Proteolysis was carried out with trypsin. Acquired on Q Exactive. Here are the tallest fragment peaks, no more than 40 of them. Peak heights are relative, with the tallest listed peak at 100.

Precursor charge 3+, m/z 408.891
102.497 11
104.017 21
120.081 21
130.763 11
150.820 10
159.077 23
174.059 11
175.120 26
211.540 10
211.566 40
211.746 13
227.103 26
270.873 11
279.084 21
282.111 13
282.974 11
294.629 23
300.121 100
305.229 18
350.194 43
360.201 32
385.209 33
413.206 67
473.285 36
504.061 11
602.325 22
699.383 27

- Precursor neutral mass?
  It comes to 1223.651 Da, via (m/z − 1.00728) × 3.

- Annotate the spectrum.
  175.120: y1
360.201: y3
473.285: y4
602.325: y5
699.383: y6
350.194: y6²⁺
300.121: b3
413.206: b4
282.111: b3-H2O
385.209: a4
227.103: int(PE)

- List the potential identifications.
  PSDLIPELQGR [confident, 99%]

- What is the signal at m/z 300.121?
  The peak at m/z 300.121 is the ion b3, which here means the first 3 residues (PSD), charge 1+.

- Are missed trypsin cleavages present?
  The peptide contains none.

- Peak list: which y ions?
  y1, y3, y4, y5 and y6.